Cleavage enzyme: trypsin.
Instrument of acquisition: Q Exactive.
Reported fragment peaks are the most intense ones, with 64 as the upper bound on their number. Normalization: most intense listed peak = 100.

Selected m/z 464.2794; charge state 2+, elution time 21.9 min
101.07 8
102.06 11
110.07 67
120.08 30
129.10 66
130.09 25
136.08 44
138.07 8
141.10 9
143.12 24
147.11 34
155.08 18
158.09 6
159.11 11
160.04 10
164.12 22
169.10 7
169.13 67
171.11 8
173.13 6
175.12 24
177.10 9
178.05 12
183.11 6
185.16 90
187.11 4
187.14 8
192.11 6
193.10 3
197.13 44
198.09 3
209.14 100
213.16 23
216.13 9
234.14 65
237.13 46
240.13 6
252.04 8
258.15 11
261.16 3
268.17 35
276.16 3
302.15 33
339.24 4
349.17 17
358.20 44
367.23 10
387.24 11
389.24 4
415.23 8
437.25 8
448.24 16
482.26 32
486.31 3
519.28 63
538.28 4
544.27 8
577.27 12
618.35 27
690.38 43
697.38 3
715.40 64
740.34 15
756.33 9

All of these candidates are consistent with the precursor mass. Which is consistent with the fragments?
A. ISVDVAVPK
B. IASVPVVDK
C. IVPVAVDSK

Select C (IVPVAVDSK).

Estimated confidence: high
Ions assigned: 129.10 y1-H2O | 130.09 y1-NH3 | 147.11 y1 | 185.16 a2 | 213.16 b2 | 216.13 y2-H2O | 234.14 y2 | 268.17 internal-PVA | 349.17 y3 | 358.20 y7++ | 367.23 internal-VPVA | 448.24 y4 | 482.26 internal-PVAVD | 519.28 y5 | 618.35 y6 | 697.38 y7-H2O | 715.40 y7